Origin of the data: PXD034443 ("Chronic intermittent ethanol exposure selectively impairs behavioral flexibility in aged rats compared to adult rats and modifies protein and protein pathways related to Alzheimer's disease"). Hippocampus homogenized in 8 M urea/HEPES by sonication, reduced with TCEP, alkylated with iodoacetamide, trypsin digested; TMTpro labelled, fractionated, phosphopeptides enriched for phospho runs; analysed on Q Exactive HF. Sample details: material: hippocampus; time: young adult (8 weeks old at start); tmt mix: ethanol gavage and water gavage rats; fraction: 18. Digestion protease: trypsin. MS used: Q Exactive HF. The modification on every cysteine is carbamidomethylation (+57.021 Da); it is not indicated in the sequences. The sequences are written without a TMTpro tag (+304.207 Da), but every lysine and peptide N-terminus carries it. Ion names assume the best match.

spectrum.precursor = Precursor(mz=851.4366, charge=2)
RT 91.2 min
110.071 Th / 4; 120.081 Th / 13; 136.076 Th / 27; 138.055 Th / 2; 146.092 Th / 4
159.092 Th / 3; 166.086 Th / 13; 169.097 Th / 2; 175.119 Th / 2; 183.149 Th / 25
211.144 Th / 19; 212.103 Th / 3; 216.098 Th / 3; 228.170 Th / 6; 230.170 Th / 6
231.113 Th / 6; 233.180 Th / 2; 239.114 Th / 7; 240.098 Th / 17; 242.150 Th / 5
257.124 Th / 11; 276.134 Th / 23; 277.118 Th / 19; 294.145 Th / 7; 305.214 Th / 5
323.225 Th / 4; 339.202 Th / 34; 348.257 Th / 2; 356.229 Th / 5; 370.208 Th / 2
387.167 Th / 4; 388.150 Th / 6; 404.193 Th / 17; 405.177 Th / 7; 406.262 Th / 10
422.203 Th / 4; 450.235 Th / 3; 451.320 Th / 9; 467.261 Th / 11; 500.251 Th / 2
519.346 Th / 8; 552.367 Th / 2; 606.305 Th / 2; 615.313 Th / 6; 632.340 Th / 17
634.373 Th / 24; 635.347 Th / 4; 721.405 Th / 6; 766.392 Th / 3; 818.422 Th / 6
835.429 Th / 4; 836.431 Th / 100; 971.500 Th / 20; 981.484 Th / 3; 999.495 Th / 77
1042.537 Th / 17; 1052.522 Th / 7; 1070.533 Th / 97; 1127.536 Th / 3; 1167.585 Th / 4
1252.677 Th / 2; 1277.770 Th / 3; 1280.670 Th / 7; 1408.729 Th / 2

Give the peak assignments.
b5 836.431, b7 1070.533, b6 999.495, int. PLQ 339.202, Imm-Y 136.076, int. PL-CO 183.149, b3 634.373, y2-H2O 276.134, a6 971.500, int. PL 211.144, y2-NH3 277.118, y5 632.340, y3-H2O 404.193, a7 1042.537, Imm-F 120.081, y1 166.086, int. PLQQ 467.261, int. QQ 257.124, b1 406.262, b2 519.346, y3-NH3 405.177, b7-H2O 1052.522, y2 294.145, b9 1280.670, b4 721.405, b5-H2O 818.422, y5-NH3 615.313, int. LQ 242.150, cleaved tag 305.214, b8 1167.585, y3 422.203, a9 1252.677, int. LQQ 370.208, int. AP 169.097, b10 1408.729

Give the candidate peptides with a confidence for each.
#1 TLDSDYAPLQQF: 0.99

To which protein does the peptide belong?
Protein RUFY3 (Rufy3, Q5FVJ0), residues 93 to 104.